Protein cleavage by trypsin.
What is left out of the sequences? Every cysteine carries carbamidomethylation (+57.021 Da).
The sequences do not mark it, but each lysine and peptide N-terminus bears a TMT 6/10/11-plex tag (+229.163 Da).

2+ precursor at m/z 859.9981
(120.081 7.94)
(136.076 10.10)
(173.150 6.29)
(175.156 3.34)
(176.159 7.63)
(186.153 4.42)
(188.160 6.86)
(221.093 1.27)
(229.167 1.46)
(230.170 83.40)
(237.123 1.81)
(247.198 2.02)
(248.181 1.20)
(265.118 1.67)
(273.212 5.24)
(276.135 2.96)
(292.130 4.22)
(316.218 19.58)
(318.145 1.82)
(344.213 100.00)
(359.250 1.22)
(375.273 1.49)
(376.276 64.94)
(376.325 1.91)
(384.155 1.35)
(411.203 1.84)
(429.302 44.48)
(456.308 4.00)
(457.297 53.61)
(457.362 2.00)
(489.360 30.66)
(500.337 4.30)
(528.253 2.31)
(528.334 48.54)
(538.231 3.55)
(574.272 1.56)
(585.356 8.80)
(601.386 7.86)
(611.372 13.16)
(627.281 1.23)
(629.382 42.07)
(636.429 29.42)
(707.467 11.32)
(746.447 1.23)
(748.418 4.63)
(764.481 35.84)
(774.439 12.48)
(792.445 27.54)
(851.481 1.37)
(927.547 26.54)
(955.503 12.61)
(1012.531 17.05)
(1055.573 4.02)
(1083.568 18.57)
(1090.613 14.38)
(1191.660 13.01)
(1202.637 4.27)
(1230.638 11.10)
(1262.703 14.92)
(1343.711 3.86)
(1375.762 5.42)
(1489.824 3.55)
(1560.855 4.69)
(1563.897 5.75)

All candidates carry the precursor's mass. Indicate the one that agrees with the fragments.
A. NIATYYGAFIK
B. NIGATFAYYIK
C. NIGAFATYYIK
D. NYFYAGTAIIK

Candidate A: NIATYYGAFIK. Matched b and y ions stand at 19 for A, 9 for B, 9 for C and 6 for D.

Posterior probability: 0.99
Fragment annotation: 120.081 is imm. F, 136.076 is imm. Y, 221.093 is int YG, 230.170 is intact tag, 237.123 is int TY-CO, 265.118 is int TY, 276.135 is int GAF, 292.130 is int YGA, 316.218 is a1, 344.213 is b1, 359.250 is y1-NH3, 376.276 is y1, 384.155 is int YYG, 429.302 is a2, 457.297 is b2, 489.360 is y2, 500.337 is a3, 528.334 is b3, 601.386 is a4, 611.372 is b4-H2O, 629.382 is b4, 636.429 is y3, 707.467 is y4, 764.481 is y5, 774.439 is b5-H2O, 792.445 is b5, 851.481 is parent-NH3^2+, 927.547 is y6, 955.503 is b6, 1012.531 is b7, 1055.573 is a8, 1083.568 is b8, 1090.613 is y7, 1191.660 is y8, 1202.637 is a9, 1230.638 is b9, 1262.703 is y9, 1343.711 is b10